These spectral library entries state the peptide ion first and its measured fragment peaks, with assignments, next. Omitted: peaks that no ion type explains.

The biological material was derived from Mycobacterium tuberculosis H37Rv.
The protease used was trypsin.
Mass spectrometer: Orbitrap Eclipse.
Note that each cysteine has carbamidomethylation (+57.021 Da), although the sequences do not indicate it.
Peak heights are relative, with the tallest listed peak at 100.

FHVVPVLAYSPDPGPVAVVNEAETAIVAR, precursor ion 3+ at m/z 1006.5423
-----
120.081, Intensität 19 Imm-F
136.076, Intensität 28 Imm-Y
155.081, Intensität 22 int PG
169.133, Intensität 52 int VP-28
175.119, Intensität 34 y1
197.128, Intensität 33 int VP
213.087, Intensität 18 int PD
268.166, Intensität 31 int PVA
285.135, Intensität 62 b2
345.225, Intensität 18 y3
351.203, Intensität 26 int PGPV
384.204, Intensität 100 b3
422.241, Intensität 39 int PGPVA
483.273, Intensität 45 b4
521.310, Intensität 19 int PGPVAV
630.395, Intensität 30 y6
759.436, Intensität 20 y7
830.474, Intensität 41 y8
863.512, Intensität 21 b8
959.517, Intensität 23 y9
1073.560, Intensität 72 y10
1172.626, Intensität 65 y11
1173.632, Intensität 73 y11 13C
1271.696, Intensität 32 y12
1272.693, Intensität 37 y12 13C
1342.731, Intensität 26 y13
1343.741, Intensität 32 y13 13C
-----
Conf.: confident, 99%

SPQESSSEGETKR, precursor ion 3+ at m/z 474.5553
-----
157.097, Intensität 34 a2
175.120, Intensität 19 y1
185.093, Intensität 28 b2
226.119, Intensität 16 int PQ
295.668, Intensität 27 y5(2+)
351.184, Intensität 23 y6-18(2+)
403.707, Intensität 23 y7(2+)
404.268, Intensität 18 y3
445.547, Intensität 41 y12(3+)
445.882, Intensität 43 y12(3+) 13C
447.223, Intensität 23 y8(2+)
490.743, Intensität 30 y9(2+)
529.225, Intensität 21 b5
546.249, Intensität 27 y10-18(2+)
555.257, Intensität 28 y10(2+)
590.328, Intensität 100 y5
610.285, Intensität 30 y11-18(2+)
610.779, Intensität 33 y11-17(2+)
611.283, Intensität 37 y11-17(2+) 13C
719.365, Intensität 22 y6
806.401, Intensität 22 y7
-----
Conf.: confident, 99%